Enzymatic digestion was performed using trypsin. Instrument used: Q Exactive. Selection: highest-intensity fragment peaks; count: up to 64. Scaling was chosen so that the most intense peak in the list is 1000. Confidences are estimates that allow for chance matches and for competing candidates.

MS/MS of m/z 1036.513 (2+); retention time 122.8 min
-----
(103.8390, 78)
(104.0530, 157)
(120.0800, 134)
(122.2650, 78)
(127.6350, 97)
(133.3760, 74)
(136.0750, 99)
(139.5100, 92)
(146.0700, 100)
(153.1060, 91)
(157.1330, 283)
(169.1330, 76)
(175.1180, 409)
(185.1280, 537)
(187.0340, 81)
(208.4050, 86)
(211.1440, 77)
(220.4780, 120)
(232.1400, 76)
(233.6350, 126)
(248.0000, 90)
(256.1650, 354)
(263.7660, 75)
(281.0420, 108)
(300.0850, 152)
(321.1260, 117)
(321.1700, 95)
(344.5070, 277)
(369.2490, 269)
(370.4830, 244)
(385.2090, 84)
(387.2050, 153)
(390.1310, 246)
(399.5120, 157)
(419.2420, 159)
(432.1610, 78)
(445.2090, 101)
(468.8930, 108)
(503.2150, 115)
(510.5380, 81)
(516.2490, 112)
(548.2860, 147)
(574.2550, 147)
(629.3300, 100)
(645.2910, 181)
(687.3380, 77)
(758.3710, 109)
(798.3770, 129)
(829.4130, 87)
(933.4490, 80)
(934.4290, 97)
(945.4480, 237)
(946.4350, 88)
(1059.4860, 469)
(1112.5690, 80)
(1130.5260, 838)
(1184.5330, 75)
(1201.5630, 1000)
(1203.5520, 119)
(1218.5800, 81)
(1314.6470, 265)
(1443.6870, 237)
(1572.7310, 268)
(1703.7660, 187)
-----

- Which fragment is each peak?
  104.0530 = imm(M) | 120.0800 = imm(F) | 136.0750 = imm(Y) | 157.1330 = a2 | 175.1180 = y1 | 185.1280 = b2 | 256.1650 = b3 | 369.2490 = b4 | 385.2090 = internal EIAA | 390.1310 = internal MEE | 419.2420 = y3 | 445.2090 = internal ALME | 503.2150 = internal LMEE | 548.2860 = y4 | 629.3300 = b6 | 758.3710 = b7 | 798.3770 = y6 | 945.4480 = y7 | 1059.4860 = y8 | 1130.5260 = y9 | 1184.5330 = y10-NH3 | 1201.5630 = y10 | 1314.6470 = y11 | 1443.6870 = y12 | 1572.7310 = y13 | 1703.7660 = y14

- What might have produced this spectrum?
  AIALMEEIAANFSYEMIR (0.99)